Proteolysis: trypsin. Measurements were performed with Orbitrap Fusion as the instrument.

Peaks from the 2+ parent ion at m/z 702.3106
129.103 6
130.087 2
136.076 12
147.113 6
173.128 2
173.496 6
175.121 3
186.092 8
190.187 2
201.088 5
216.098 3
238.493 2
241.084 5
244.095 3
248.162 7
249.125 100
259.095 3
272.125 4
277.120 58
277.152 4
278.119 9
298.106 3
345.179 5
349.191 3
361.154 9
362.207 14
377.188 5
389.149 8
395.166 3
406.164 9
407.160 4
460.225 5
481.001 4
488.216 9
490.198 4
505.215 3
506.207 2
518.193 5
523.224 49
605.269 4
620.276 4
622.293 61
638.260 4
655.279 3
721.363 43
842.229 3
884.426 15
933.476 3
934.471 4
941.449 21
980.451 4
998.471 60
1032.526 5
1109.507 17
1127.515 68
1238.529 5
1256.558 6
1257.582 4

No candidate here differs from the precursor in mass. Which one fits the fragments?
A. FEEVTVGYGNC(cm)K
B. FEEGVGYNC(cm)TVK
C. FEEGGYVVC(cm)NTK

C; FEEGGYVVC(cm)NTK. In terms of matched b and y ions, the counts are 6 for A, 8 for B and 13 for C.

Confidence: secure, 99%
Marked peaks: y1 +K = 147.113; y2 +T = 248.162; y3 +N = 362.207; y4 +C(cm) = 523.224; y5 +V = 622.293; y6 +V = 721.363; y7 +Y = 884.426; y8 +G = 941.449; y9 +G = 998.471; y10 +E = 1127.515; y11 +E = 1256.558; b2 +FE = 277.120; b3 +E = 406.164; y1-H2O = 129.103; y1-NH3 = 130.087; y3-NH3 = 345.179; y4-H2O = 505.215; y5-NH3 = 605.269; y9-H2O = 980.451; y10-H2O = 1109.507; a2 = 249.125; int. EE-H2O = 241.084; int. EGG = 244.095; int. EE = 259.095; int. GGY = 278.119; int. GGYV = 377.188; int. EGGY = 407.160; immonium Y = 136.076